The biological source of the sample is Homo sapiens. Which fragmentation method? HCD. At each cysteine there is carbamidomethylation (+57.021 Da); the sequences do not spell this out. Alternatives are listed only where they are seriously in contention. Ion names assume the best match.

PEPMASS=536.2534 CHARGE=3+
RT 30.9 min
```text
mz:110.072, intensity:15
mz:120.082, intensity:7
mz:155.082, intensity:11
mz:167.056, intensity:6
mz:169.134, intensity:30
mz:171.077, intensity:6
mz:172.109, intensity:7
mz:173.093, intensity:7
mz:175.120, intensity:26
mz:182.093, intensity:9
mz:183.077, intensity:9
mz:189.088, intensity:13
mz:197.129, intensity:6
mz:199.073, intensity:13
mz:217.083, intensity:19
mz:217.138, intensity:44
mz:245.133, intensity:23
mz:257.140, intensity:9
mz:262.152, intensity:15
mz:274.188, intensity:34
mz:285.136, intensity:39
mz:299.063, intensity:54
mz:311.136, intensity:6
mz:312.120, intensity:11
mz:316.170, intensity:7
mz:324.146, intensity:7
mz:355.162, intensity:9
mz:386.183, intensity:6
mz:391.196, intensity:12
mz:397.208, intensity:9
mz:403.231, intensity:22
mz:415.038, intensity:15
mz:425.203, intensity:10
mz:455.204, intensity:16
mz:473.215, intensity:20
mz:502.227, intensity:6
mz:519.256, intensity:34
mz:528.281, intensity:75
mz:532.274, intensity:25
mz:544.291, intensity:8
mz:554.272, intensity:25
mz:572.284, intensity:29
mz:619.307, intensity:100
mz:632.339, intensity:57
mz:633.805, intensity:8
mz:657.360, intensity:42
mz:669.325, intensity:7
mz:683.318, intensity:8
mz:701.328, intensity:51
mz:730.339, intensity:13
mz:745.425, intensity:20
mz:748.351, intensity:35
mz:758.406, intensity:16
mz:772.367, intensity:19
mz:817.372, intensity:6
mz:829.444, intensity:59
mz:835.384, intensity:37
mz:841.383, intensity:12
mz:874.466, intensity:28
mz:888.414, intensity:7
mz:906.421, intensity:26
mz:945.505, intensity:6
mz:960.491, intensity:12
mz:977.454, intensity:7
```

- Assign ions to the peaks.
  619.307 (y5); 701.328 (b6); 285.136 (b2); 835.384 (y7); 748.351 (y6); 274.188 (y2); 572.284 (b5); 906.421 (y8); 175.120 (y1); 554.272 (b5-H2O); 532.274 (y4); 403.231 (y3); 473.215 (b4); 772.367 (b7); 217.083 (SE internal); 455.204 (b4-H2O); 110.072 (imm(H)); 189.088 (TS internal); 730.339 (y6-H2O); 199.073 (SE-H2O internal); 841.383 (b8-H2O); 257.140 (a2); 683.318 (b6-H2O); 544.291 (a5); 120.082 (imm(F)); 888.414 (y8-H2O); 817.372 (y7-H2O); 386.183 (b3); 171.077 (TS-H2O internal)

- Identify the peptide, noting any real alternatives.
  HFTSVEASESEEVR (near certain, 99%)

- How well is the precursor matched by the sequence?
  The calculated m/z is 536.2496, so the error is +7.0 ppm.

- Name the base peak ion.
  Identity of m/z 619.307: y5 - the last 5 residues (SEEVR), charge 1+.

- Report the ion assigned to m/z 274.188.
  The ion y2 gives the peak at m/z 274.188; it corresponds to the last 2 residues (VR), charge 1+.